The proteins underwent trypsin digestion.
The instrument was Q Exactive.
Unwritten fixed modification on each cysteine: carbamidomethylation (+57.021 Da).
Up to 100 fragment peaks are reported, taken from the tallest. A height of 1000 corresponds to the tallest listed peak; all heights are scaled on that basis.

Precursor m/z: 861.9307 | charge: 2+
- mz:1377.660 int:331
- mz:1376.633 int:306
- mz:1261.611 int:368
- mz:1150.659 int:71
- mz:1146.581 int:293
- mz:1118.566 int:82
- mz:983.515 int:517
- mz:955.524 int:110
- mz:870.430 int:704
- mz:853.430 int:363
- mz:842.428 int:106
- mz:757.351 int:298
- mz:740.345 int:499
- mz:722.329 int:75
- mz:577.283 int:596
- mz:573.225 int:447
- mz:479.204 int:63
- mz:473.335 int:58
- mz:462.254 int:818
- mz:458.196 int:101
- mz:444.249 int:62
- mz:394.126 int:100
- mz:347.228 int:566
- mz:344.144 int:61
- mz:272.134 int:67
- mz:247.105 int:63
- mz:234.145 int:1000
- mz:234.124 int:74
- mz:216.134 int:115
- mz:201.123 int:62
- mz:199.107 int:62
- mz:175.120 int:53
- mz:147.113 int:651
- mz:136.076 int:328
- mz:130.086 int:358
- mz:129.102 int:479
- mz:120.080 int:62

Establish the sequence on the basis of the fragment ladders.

Precursor: m/z 861.9307; charge: 2+; neutral mass: 1721.847 Da.

The y ions, taken from the C-terminus, build up from water plus a proton (19.018):
y1 147.113: +128.095 = K
y2 234.145: +87.032 = S
y3 347.228: +113.083 = L/I
y4 462.254: +115.026 = D
y5 577.283: +115.029 = D
y6 740.345: +163.062 = Y
y7 853.430: +113.085 = L/I
Spacing between the final y ion and MH+: 869.42 = a gap (residues unknown)

b series read N-terminus first; origin at a proton (1.007):
b2 272.134: +271.127 = a gap that may be D + R (this step gives no order)
b? 458.196: +186.062 = a gap that may be W, or A + D, or E + G (this step gives no order)
b? 573.225: +115.029 = D
b? 757.351: +184.126 = a gap that may be A + L/I (this step gives no order)
b? 870.430: +113.079 = L/I
b? 983.515: +113.085 = L/I
b? 1146.581: +163.066 = Y
b? 1261.611: +115.030 = D
b? 1376.633: +115.022 = D
What is left from the last b ion to MH+ less water: 328.21 = a gap (residues unknown)

The steps fix [271.127][186.062]D[184.126]LLYDDLSK, where a mass stands for residues that they leave open. Any L could be I.

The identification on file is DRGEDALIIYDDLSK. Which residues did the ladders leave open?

271.127: DR, 271.128 by calculation
186.062: GE, 186.064 by calculation
184.126: AL, 184.121 by calculation
The whole peptide comes to 1721.847 Da, against 1721.847 measured.

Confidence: 0.99
What each peak is: 234.145 is y2 | 462.254 is y4 | 870.430 is b8 | 147.113 is y1 | 577.283 is y5 | 347.228 is y3 | 983.515 is b9 | 740.345 is y6 | 129.102 is y1-18 | 573.225 is b5 | 1261.611 is b11 | 853.430 is y7 | 130.086 is y1-17 | 136.076 is imm Y | 1376.633 is b12 | 757.351 is b7 | 1146.581 is b10 | 216.134 is y2-18 | 955.524 is a9 | 458.196 is b4 | 394.126 is int YDD | 722.329 is y6-18 | 272.134 is b2 | 201.123 is int LS | 444.249 is y4-18 | 344.144 is int DDL